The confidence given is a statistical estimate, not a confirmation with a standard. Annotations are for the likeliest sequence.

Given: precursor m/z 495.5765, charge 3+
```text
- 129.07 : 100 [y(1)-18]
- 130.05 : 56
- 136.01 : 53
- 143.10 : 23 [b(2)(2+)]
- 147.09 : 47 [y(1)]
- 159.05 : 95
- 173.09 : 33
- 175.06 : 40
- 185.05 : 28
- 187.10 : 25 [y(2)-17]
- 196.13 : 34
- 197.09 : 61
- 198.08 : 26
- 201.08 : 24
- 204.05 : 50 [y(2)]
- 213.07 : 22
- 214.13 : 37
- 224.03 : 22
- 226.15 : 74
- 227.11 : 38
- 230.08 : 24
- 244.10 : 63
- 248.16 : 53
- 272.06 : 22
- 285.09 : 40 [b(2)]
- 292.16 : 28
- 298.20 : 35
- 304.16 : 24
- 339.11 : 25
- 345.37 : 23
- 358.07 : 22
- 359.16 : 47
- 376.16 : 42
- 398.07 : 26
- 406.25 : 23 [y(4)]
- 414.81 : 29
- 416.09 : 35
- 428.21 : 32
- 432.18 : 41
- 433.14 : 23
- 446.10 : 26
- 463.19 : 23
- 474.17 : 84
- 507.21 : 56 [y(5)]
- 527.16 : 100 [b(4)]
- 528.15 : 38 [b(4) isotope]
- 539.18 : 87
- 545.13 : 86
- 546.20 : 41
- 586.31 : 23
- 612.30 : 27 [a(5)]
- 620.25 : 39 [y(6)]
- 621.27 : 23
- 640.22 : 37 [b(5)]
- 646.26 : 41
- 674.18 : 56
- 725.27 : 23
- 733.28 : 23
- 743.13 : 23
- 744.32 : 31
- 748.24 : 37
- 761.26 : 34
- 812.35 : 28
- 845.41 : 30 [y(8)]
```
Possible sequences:
#1 M[+15.9949]HNQIPQITSDGK | 0.99
Elemental formula: C61H101N19O22S
Monoisotopic mass: 1483.7089 Da
Precursor mass error: -0.8 ppm
Intensity explained: 25%
Bonds covered: 8 of 12
Species: Rattus norvegicus
Neutral mass: 1483.708 Da

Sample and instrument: Taxon: Rattus norvegicus. Sample details: strain: Sprague Dawley; material: ventral tegmental area tissue; extract: RIPA lysate, SDS-PAGE in-gel trypsin digest. MS/MS acquired on Orbitrap Fusion Lumos. MS2 resolution: low (0.5 m/z tolerance).